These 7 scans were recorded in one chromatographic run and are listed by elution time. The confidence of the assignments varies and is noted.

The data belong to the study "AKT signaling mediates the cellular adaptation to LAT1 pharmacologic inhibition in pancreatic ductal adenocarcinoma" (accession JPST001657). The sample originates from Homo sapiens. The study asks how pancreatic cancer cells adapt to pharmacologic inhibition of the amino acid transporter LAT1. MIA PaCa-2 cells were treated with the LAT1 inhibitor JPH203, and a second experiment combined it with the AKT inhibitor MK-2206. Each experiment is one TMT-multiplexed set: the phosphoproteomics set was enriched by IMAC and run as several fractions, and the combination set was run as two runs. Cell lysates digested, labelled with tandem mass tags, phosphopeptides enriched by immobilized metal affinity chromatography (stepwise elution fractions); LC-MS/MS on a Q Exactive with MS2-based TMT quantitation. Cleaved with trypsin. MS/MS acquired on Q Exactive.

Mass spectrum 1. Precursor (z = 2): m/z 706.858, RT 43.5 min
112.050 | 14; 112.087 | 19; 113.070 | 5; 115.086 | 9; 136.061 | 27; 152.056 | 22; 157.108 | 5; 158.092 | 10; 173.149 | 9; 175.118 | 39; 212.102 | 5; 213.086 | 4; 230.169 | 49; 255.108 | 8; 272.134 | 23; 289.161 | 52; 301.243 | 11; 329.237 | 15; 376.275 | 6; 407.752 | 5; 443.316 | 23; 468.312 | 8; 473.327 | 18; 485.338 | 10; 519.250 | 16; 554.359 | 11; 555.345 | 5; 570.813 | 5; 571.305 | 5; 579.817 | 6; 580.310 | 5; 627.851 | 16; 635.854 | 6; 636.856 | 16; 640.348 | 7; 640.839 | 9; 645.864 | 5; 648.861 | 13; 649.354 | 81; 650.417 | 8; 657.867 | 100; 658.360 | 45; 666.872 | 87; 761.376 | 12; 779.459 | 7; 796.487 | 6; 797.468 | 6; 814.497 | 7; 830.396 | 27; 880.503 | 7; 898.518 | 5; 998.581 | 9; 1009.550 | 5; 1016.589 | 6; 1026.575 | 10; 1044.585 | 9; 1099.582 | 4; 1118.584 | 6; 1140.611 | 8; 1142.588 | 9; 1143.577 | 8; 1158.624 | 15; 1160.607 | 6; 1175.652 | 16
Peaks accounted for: 112.087: immonium R-NH3; 157.108: y1-H2O; 158.092: y1-NH3; 175.118: y1; 230.169: whole tag; 272.134: y2-NH3; 289.161: y2; 301.243: a1; 329.237: b1; 468.312: b2-NH3; 485.338: b2; 519.250: y4; 554.359: b3-H3PO4; 570.813: b8-H3PO4++; 657.867: precursor-H3PO4++; 761.376: y6; 796.487: b5-H3PO4; 830.396: y7-H3PO4; 1026.575: b7-H3PO4; 1140.611: b8-H3PO4
Possible identities:
- [TMT6plex]-VRS[Phospho]LETENR, probability 60%
- [TMT6plex]-VRSLET[Phospho]ENR, probability 35%
The peaks do not settle the modification site.
Precursor neutral mass: 1411.701 Da

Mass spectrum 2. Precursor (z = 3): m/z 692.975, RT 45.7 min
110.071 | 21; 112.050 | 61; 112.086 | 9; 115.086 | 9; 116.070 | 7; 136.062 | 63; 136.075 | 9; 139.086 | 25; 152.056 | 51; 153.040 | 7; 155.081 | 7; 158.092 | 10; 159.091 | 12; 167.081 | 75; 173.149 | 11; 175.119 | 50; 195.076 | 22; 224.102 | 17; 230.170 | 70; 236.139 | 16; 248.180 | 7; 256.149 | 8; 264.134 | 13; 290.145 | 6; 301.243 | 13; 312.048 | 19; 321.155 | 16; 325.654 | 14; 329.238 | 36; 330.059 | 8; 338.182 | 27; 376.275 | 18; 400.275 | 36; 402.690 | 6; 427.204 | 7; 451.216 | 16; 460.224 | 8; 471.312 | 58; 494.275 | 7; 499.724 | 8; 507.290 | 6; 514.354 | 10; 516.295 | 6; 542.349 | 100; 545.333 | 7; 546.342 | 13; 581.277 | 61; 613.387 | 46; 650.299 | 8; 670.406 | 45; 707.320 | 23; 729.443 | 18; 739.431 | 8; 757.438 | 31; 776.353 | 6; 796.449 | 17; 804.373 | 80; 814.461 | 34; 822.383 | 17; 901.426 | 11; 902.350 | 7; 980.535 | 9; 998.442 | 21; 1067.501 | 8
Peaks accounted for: 110.071: immonium H; 112.086: immonium R-NH3; 155.081: internal GP; 158.092: y1-NH3; 175.119: y1; 230.170: whole tag; 290.145: y2; 301.243: a1; 325.654: y6-H3PO4++; 329.238: b1; 400.275: b2; 402.690: y8-H3PO4++; 427.204: y3; 451.216: y9-H3PO4++; 471.312: b3; 514.354: a4; 542.349: b4; 581.277: y5; 613.387: b5; 650.299: y6-H3PO4; 670.406: b6; 707.320: y7-H3PO4; 729.443: a7; 739.431: b7-H2O; 757.438: b7; 796.449: b8-H2O; 804.373: y8-H3PO4; 814.461: b8; 901.426: y9-H3PO4; 902.350: y8; 980.535: b10-H3PO4
Possible identities:
- [TMT6plex]-VAAAAGSGPS[Phospho]PPGS[Phospho]PGHDR, probability 99%
Formula: C78[13C]4H132N25[15N]O33P2 | Matched intensity: 59% | Precursor neutral mass: 2075.903 Da

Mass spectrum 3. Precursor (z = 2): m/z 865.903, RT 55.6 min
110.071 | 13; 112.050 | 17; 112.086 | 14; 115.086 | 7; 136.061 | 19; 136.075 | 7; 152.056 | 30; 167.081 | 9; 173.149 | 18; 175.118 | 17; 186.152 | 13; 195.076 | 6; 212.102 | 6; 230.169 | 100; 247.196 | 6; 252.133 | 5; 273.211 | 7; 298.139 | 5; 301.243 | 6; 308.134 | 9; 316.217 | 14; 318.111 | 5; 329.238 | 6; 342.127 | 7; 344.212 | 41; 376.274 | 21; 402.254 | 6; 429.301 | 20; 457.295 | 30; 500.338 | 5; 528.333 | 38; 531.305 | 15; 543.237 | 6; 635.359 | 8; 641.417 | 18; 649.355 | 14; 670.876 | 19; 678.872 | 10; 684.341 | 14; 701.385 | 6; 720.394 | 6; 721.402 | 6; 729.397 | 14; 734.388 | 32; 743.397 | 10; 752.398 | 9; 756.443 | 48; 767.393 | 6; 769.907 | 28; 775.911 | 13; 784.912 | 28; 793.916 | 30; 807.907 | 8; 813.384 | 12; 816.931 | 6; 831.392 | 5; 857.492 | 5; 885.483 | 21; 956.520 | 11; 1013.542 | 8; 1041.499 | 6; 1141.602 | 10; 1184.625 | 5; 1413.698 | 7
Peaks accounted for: 112.086: immonium R-NH3; 230.169: whole tag; 316.217: a1; 344.212: b1; 429.301: a2; 457.295: b2; 500.338: a3; 528.333: b3; 641.417: b4; 649.355: b10++; 734.388: b12-H3PO4++; 756.443: b5; 857.492: a6; 885.483: b6; 956.520: b7; 1013.542: b8; 1141.602: b9
Possible identities:
- [TMT6plex]-NLALDEAGQRST[Phospho]M[Oxidation], probability 65%
- [TMT6plex]-NLALDEAGQRS[Phospho]TM[Oxidation], probability 35%
The peaks do not settle the modification site.
Precursor neutral mass: 1729.791 Da

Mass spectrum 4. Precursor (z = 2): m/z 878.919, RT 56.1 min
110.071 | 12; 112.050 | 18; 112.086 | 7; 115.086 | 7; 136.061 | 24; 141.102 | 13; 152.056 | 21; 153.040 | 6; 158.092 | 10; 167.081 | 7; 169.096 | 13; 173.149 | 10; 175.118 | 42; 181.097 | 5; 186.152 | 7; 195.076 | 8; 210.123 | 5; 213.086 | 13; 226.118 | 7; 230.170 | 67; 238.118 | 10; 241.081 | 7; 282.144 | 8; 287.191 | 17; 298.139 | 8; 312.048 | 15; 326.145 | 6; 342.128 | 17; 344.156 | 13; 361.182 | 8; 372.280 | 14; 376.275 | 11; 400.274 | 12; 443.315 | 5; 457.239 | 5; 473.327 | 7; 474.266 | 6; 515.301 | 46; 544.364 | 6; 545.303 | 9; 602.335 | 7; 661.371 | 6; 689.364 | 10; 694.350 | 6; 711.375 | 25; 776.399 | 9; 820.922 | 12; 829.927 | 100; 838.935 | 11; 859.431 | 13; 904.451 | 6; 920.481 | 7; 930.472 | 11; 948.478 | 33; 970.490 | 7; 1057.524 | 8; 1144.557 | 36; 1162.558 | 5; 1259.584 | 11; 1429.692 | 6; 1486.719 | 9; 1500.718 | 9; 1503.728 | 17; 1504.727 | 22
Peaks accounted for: 112.086: immonium R-NH3; 141.102: internal AP-CO; 158.092: y1-NH3; 169.096: internal AP; 175.118: y1; 230.170: whole tag; 287.191: b1; 344.156: y3-NH3; 361.182: y3; 372.280: a2; 400.274: b2; 457.239: y4-NH3; 474.266: y4; 515.301: b3; 545.303: y5; 602.335: b4; 661.371: a5; 689.364: b5; 711.375: y7-H3PO4; 776.399: b6; 829.927: precursor-H3PO4++; 859.431: b7-H2O; 920.481: a8; 930.472: b8-H2O; 948.478: b8; 970.490: y10-H3PO4; 1057.524: y11-H3PO4; 1144.557: y12-H3PO4; 1259.584: y13-H3PO4
Possible identities:
- [TMT6plex]-GLDSSSTAPS[Phospho]ALGER, probability 98%
Formula: C66[13C]4H119N19[15N]O30P | Matched intensity: 62% | Precursor neutral mass: 1755.823 Da

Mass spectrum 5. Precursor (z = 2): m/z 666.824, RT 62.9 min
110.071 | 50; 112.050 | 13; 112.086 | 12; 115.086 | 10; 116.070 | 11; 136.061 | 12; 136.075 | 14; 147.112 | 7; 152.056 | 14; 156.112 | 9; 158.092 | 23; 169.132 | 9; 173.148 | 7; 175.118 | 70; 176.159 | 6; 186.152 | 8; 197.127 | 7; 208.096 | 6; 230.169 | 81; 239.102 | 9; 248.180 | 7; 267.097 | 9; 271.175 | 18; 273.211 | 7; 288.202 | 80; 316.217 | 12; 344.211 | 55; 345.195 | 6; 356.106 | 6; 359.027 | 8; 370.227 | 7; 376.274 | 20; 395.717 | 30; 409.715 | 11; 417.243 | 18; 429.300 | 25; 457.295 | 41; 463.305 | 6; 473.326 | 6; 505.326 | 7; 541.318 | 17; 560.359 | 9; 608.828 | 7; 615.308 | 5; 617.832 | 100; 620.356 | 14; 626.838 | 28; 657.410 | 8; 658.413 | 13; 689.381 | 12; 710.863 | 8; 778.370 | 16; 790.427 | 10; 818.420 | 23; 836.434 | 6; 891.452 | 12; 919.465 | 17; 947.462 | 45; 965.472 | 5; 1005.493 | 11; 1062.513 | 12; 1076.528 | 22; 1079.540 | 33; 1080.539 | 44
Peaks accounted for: 112.086: immonium R-NH3; 136.075: immonium Y; 158.092: y1-NH3; 175.118: y1; 230.169: whole tag; 271.175: y2-NH3; 288.202: y2; 316.217: a1; 344.211: b1; 417.243: y3; 429.300: a2; 457.295: b2; 615.308: y5-H3PO4; 617.832: precursor-H3PO4++; 620.356: b3; 689.381: b4-H3PO4; 778.370: y6-H3PO4; 818.420: b5-H3PO4; 891.452: y7-H3PO4; 947.462: b6-H3PO4
Possible identities:
- [TMT6plex]-NIYS[Phospho]EELR, probability 99%
Formula: C52[13C]4H91N13[15N]O21P | Matched intensity: 55% | Precursor neutral mass: 1331.633 Da

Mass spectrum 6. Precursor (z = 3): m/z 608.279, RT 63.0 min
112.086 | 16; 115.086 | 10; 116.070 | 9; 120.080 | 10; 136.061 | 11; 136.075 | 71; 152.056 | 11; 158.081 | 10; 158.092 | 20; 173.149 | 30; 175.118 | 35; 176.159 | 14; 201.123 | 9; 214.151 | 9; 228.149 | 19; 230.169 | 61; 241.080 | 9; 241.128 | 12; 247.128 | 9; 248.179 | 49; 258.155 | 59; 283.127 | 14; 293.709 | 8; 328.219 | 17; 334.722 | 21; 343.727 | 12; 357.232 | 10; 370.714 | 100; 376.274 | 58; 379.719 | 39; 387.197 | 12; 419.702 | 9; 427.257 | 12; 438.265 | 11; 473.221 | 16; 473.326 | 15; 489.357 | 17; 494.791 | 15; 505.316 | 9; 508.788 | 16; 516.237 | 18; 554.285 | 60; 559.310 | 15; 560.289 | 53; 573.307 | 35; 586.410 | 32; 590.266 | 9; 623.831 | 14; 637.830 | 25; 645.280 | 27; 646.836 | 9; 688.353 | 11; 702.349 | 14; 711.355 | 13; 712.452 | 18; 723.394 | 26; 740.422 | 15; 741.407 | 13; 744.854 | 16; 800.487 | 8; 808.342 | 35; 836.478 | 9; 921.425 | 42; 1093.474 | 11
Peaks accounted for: 112.086: immonium R-NH3; 136.075: immonium Y; 158.092: y1-NH3; 175.118: y1; 228.149: b2-H3PO4++; 230.169: whole tag; 258.155: y2-CH4SO; 370.714: b5-H3PO4++; 387.197: y3-CH4SO; 419.702: b5++; 427.257: b6-H3PO4++; 508.788: b7-H3PO4++; 516.237: y4-CH4SO; 573.307: b8-H3PO4++; 637.830: b9-H3PO4++; 645.280: y5-CH4SO; 702.349: b10-H3PO4++; 740.422: b5-H3PO4; 808.342: y6-CH4SO; 921.425: y7-CH4SO; 1093.474: y9-CH4SO
Possible identities:
- [TMT6plex]-S[Phospho]RLGDLYEEEM[Oxidation]R, probability 90%
Formula: C70[13C]4H121N19[15N]O29PS | Matched intensity: 46% | Precursor neutral mass: 1821.815 Da

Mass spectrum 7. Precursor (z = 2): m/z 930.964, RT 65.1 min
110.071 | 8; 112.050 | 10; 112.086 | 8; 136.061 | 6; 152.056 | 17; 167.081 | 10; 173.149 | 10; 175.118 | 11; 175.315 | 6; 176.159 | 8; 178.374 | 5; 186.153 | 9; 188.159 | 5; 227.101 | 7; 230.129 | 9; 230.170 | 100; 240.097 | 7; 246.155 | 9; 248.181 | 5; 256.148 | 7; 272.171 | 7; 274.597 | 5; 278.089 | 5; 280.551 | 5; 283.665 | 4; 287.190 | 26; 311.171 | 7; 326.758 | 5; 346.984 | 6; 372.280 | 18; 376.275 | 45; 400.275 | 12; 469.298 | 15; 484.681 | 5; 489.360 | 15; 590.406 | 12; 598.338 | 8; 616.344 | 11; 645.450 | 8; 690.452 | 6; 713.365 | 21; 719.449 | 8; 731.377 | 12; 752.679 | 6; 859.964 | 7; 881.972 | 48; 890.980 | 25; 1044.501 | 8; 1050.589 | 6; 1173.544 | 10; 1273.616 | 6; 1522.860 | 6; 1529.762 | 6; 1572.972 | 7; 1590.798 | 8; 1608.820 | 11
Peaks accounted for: 230.170: whole tag; 287.190: b1; 372.280: a2; 376.275: y1; 400.275: b2; 469.298: b3-H3PO4; 489.360: y2; 590.406: y3; 598.338: b4-H3PO4; 713.365: b5-H3PO4; 719.449: y4; 881.972: precursor-H3PO4++; 1044.501: b8-H3PO4; 1050.589: y7; 1173.544: b9-H3PO4
Possible identities:
- [TMT6plex]-GLS[Phospho]EDTTEETLK[TMT6plex], probability 90%
Formula: C70[13C]8H132N15[15N]2O32P | Matched intensity: 52% | Precursor neutral mass: 1859.913 Da